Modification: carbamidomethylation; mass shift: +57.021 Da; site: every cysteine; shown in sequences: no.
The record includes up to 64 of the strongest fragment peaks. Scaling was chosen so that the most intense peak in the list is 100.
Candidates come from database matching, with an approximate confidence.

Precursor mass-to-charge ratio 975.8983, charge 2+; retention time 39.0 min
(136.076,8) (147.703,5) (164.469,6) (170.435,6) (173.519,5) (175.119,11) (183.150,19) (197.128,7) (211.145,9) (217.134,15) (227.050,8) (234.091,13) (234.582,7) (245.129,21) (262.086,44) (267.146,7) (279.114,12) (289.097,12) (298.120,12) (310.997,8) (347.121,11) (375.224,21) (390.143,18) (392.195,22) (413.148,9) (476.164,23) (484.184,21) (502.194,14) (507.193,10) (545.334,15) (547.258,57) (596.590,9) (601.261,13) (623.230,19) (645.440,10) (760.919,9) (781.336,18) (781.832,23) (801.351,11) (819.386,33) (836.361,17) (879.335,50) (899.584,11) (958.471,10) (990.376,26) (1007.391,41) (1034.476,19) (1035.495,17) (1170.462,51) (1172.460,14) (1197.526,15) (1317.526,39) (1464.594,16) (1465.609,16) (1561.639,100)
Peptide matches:
1. TCQPFFYQGCDGNSNR, 99%
Formula: C81H115N25O28S2; Precursor mass error: +1.8 ppm; Share of listed intensity explained: 57%; Bond coverage: 9 of 15; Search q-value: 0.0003; Residues whose order the peaks leave open: T1-C2, G9-D11, G12-N15
Annotation: 136.076 = imm(Y); 175.119 = y1; 217.134 = int(PF-CO); 234.091 = a2; 245.129 = int(PF); 262.086 = b2; 289.097 = int(CQ); 390.143 = b3; 392.195 = int(PFF); 547.258 = y5; 781.336 = b6; 836.361 = y14-H2O 2+; 879.335 = y8; 990.376 = y9-NH3; 1007.391 = y9; 1170.462 = y10; 1317.526 = y11; 1464.594 = y12; 1465.609 = y12 M+1; 1561.639 = y13

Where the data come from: Protein digestion was performed with trypsin. MS2 fragmentation method: HCD.